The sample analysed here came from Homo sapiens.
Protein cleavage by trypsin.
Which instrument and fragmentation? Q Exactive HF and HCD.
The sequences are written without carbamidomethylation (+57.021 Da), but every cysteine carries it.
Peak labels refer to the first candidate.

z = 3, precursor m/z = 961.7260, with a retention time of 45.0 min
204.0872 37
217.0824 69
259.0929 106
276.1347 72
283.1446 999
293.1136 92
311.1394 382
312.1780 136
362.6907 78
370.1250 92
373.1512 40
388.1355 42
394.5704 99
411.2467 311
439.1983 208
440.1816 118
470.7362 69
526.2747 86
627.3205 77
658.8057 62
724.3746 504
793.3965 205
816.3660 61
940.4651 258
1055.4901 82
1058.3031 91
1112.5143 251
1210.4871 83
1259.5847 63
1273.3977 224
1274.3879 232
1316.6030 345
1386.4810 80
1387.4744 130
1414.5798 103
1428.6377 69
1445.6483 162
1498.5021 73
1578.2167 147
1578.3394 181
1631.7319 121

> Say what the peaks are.
y(2)	312.1780
y(3)	411.2467
y(4)	526.2747
y(5)	627.3205
y(6)	724.3746
y(6)²⁺	362.6907
y(10)	1210.4871
y(12)	1414.5798
b(2)	311.1394
b(3)	440.1816
y(7)-H3PO4	793.3965
y(8)-H3PO4	940.4651
y(8)-H3PO4²⁺	470.7362
y(9)-H3PO4	1055.4901
y(10)-H3PO4	1112.5143
y(11)-H3PO4	1259.5847
y(12)-H3PO4	1316.6030
y(12)-H3PO4²⁺	658.8057
y(13)-H3PO4	1445.6483
y(14)-H3PO4	1631.7319
y(14)-H3PO4²⁺	816.3660
a(2)	283.1446
int. TD	217.0824
int. EE	259.0929
int. YE	293.1136
int. EEE-H2O	370.1250
int. WEG	373.1512
int. EEE	388.1355

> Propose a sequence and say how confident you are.
FYEEEENGGVWEGFGDFS[Phospho]PTDVHR
Confidence in the match: confident

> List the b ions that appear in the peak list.
b2 and b3.